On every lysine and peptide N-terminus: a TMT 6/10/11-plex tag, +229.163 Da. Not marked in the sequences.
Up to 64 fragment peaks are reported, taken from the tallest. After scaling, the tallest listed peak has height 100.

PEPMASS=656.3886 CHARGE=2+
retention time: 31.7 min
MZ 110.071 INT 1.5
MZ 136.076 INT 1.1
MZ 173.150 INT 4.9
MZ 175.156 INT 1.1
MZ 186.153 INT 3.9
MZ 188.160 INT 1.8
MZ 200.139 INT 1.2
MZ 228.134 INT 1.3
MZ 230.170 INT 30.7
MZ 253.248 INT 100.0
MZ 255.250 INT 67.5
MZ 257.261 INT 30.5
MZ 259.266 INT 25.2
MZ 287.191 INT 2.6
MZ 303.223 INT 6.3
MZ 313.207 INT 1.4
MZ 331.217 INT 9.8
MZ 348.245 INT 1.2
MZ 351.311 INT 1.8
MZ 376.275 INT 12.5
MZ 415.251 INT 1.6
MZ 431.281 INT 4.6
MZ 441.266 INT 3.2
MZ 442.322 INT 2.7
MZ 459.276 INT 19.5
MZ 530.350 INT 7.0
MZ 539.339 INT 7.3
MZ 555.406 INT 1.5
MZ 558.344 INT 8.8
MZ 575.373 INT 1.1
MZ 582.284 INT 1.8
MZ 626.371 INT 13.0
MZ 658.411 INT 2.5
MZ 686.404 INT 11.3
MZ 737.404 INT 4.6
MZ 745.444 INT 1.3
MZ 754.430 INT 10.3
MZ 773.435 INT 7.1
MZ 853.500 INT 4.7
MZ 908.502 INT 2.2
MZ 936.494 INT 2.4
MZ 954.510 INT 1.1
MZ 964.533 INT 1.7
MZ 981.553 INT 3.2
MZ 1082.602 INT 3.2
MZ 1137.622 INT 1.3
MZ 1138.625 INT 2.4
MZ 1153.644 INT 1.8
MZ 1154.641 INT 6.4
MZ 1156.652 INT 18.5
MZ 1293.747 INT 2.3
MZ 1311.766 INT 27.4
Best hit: TQVAYGSK (possible) or TQVAGYSK (unlikely)
Observed mass: 1310.763 Da
Marked peaks (best match): 136.08 (imm(Y)), 230.17 (intact tag), 303.22 (a1), 331.22 (b1), 376.28 (y1), 431.28 (a2), 441.27 (b2-H2O), 459.28 (b2), 530.35 (a3), 558.34 (b3), 737.40 (y5-NH3), 754.43 (y5), 853.50 (y6), 908.50 (a7), 936.49 (b7), 964.53 (y7-NH3), 981.55 (y7), 1311.77 (prec)

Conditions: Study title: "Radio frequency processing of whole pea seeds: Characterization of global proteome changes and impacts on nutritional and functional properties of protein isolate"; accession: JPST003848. The sample under study is from Lathyrus oleraceus subsp. oleraceus. Conditions of this sample: material: seed protein isolate. Digest: trypsin. Instrument | Q Exactive.